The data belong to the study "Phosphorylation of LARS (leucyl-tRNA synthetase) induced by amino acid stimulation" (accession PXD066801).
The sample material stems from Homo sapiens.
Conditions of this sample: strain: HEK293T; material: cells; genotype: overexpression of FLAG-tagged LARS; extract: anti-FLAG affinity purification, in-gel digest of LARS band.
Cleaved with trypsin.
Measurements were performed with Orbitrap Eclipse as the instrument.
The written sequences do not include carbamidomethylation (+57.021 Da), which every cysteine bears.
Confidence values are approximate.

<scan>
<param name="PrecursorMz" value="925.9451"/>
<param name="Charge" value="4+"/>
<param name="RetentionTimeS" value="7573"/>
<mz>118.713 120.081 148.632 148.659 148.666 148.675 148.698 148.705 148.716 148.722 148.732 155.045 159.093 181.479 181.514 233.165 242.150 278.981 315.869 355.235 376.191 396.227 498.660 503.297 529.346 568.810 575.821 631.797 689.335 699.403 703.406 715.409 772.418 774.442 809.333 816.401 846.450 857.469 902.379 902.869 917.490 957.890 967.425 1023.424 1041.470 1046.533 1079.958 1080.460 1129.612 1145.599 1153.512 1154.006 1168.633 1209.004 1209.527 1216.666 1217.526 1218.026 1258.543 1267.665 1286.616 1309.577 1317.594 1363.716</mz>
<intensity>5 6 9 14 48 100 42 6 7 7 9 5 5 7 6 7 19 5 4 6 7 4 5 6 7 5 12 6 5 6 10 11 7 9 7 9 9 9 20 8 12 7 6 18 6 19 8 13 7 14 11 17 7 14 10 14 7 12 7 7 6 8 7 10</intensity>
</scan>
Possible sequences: {"IQLPHNPGPITVQFINQWMNDTDCFLGHHDR": "90%"}
Mods: only the fixed ones
Matched intensity: 30%
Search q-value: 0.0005
From protein: Importin-8 (IPO8, O15397)
Neutral mass: 3699.751 Da
Residues whose order the peaks leave open: I1-Q2, P4-G8, P9-I10, N16-Q17, M19-D23, C24-R31
Ions assigned: 120.081 -> imm(F); 159.093 -> imm(W); 242.150 -> b2; 355.235 -> b3; 575.821 -> b11-H2O²⁺; 809.333 -> y13²⁺; 857.469 -> b8; 902.379 -> y14²⁺; 957.890 -> y15-NH3²⁺; 1023.424 -> y16²⁺; 1041.470 -> y8; 1079.958 -> y17²⁺; 1080.460 -> y17²⁺ isotope; 1153.512 -> y18²⁺; 1154.006 -> y18²⁺ isotope; 1168.633 -> b11; 1209.004 -> y19-NH3²⁺; 1217.526 -> y19²⁺; 1218.026 -> y19²⁺ isotope; 1258.543 -> y20-NH3²⁺; 1317.594 -> y21²⁺